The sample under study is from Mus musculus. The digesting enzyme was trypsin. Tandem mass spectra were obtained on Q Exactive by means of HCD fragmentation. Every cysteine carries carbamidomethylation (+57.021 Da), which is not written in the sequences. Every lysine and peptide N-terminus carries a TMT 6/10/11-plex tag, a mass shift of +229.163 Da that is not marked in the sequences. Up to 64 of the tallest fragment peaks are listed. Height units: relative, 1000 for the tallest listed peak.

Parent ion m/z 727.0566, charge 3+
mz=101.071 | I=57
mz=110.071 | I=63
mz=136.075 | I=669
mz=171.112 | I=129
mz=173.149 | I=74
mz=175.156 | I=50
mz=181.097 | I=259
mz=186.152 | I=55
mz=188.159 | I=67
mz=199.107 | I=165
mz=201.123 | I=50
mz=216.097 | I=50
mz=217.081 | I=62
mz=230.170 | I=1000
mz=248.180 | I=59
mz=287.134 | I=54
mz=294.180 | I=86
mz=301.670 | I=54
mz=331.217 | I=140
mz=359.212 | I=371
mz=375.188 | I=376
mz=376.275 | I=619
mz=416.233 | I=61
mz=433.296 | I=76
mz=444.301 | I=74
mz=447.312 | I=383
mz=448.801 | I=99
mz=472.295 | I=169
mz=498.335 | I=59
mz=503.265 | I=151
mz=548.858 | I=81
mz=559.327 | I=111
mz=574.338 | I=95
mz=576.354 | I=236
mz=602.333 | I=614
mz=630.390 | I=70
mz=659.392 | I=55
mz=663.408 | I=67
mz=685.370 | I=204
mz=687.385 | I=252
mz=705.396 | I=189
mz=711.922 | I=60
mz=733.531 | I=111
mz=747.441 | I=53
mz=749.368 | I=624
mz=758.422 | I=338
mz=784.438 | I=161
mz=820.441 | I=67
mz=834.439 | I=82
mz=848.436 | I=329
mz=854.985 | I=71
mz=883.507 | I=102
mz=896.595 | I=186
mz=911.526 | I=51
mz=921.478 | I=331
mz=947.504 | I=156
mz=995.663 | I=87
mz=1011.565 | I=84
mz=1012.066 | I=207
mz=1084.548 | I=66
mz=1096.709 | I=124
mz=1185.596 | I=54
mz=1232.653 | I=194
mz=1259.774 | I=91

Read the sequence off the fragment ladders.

From precursor m/z 727.0566 and charge 3+, the neutral mass comes to 2178.148 Da.

The y series is read from the C-terminus and starts from water plus a proton (19.018):
y1 376.275: +357.257 = K(+229.16)
y2 447.312: +71.037 = A
y3 576.354: +129.042 = E
y4 705.396: +129.042 = E
y5 834.439: +129.043 = E
y6 921.478: +87.039 = S
y? 1232.653: +311.175 = a gap, not read here
Between the last y ion and the whole peptide (MH+): 946.50 = a gap, not read here

b series from the N-terminal end, starting value H+ (1.007):
b? 416.233: +415.226 = a gap that may be W, or A + D, or E + G, after taking off the terminal +229.16 (this step gives no order)
b? 503.265: +87.032 = S
b? 602.333: +99.068 = V
b? 749.368: +147.035 = M(+15.99)
b? 848.436: +99.068 = V
b? 947.504: +99.068 = V

Result: <gap 415.226>SVM[Oxidation]VV<gap 311.175>SEEEAK, incomplete where a mass is shown.

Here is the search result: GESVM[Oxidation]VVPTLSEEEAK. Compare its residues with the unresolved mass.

Gap 415.226 -> [TMT6plex]-GE (415.227)
Gap 311.175 -> PTL (311.185)
Whole peptide: calculated 2178.150 Da, measured 2178.148.

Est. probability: 99%
Marked peaks: 376.275 is y1+; 447.312 is y2+; 576.354 is y3+; 705.396 is y4+; 834.439 is y5+; 921.478 is y6+; 1232.653 is y9+; 416.233 is b2+; 503.265 is b3+; 602.333 is b4+; 749.368 is b5+; 848.436 is b6+; 947.504 is b7+; 559.327 is y3-NH3+; 687.385 is y4-H2O+; 685.370 is b5-CH4SO+; 784.438 is b6-CH4SO+; 883.507 is b7-CH4SO+; 574.338 is a4+; 820.441 is a6+; 230.170 is whole tag